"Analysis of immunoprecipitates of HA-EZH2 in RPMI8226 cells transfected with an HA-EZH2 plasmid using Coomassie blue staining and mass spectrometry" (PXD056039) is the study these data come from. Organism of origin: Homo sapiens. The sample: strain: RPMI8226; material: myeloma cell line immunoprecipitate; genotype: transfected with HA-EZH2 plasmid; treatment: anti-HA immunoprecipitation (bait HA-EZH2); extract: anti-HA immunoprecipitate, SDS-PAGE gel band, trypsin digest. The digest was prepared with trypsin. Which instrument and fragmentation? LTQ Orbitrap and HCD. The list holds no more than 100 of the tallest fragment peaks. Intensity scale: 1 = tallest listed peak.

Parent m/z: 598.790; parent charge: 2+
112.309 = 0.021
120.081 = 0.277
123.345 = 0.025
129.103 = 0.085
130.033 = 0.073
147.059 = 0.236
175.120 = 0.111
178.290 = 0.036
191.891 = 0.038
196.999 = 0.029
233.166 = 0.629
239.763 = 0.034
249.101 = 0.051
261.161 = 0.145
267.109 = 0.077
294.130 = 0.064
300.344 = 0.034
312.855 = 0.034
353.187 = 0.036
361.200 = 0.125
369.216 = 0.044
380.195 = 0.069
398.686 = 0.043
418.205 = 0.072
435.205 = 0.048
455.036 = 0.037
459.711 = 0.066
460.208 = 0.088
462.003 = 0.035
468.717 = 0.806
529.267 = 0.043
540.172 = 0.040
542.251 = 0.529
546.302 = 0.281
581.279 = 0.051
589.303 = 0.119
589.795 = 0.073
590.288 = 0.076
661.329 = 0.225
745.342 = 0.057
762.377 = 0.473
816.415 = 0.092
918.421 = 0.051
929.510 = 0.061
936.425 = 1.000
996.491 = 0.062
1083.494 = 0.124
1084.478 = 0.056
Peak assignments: 120.081 F immonium; 175.120 y1; 233.166 a2; 261.161 b2; 418.205 y3; 435.205 b3; 459.711 y7-H2O^2+; 468.717 y7^2+; 542.251 y8^2+; 546.302 y4; 661.329 y5; 762.377 y6; 918.421 y7-H2O; 936.425 y7; 1083.494 y8
Sequence: LFC(+71.04)TDKNER, probability 90%
Matched intensity: 70%
Bonds covered: 7 of 8
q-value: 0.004
From protein: Protein argonaute-2 (AGO2, Q9UKV8)
Species: Homo sapiens